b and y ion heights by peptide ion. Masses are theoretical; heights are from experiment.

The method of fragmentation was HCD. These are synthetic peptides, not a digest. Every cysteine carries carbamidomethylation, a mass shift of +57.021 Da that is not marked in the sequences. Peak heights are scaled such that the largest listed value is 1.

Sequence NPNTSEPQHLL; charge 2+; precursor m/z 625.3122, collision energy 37
m=132.102 h=0.050 [y1+]; m=212.103 h=0.760 [b2+]; m=245.186 h=0.140 [y2+]; m=304.182 h=0.040 [y5++]; m=326.146 h=0.120 [b3+]; m=382.245 h=0.750 [y3+]
m=427.194 h=0.090 [b4+]; m=503.223 h=0.080 [b9++]; m=510.303 h=0.040 [y4+]; m=568.291 h=0.060 [y10++]; m=607.356 h=1.000 [y5+]; m=643.268 h=0.150 [b6+]
m=736.399 h=0.040 [y6+]; m=823.431 h=0.240 [y7+]; m=868.380 h=0.090 [b8+]; m=924.479 h=0.190 [y8+]; m=1038.521 h=0.160 [y9+]

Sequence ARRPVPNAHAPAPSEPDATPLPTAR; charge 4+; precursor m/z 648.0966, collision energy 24
m=222.632 h=0.020 [y4++]; m=327.700 h=0.210 [y6++]; m=378.224 h=0.050 [y7++]; m=413.567 h=0.040 [b12+++]; m=444.257 h=0.210 [y4+]; m=445.918 h=0.010 [b13+++]
m=474.929 h=0.040 [b14+++]; m=500.283 h=0.010 [b9++]; m=517.943 h=0.240 [b15+++]; m=519.783 h=0.410 [y10++]; m=535.802 h=0.060 [b10++]; m=550.294 h=0.060 [b16+++]
m=557.341 h=0.030 [y5+]; m=588.636 h=0.240 [b17+++]; m=612.315 h=0.250 [b18+++]; m=619.847 h=0.280 [b12++]; m=645.998 h=0.250 [b19+++]; m=654.393 h=0.920 [y6+]
m=676.346 h=0.040 [y13++]; m=711.889 h=0.080 [b14++]; m=755.441 h=0.120 [y7+]; m=776.411 h=1.000 [b15++]; m=826.478 h=0.070 [y8+]; m=882.450 h=0.100 [b17++]
m=917.969 h=0.170 [b18++]; m=941.505 h=0.040 [y9+]; m=968.493 h=0.150 [b19++]; m=1038.558 h=0.150 [y10+]

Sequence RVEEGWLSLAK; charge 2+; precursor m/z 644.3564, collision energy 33
m=147.113 h=0.850 [y1+]; m=218.150 h=0.700 [y2+]; m=331.234 h=0.210 [y3+]; m=379.185 h=0.240 [b6++]; m=385.219 h=0.120 [b3+]; m=418.266 h=0.270 [y4+]
m=435.727 h=0.130 [b7++]; m=479.243 h=0.160 [b8++]; m=514.262 h=0.160 [b4+]; m=531.350 h=0.050 [y5+]; m=571.283 h=0.290 [b5+]; m=757.363 h=0.920 [b6+]
m=870.447 h=0.470 [b7+]; m=903.493 h=0.060 [y8+]; m=957.479 h=1.000 [b8+]; m=1032.536 h=0.050 [y9+]; m=1070.563 h=0.420 [b9+]; m=1141.600 h=0.330 [b10+]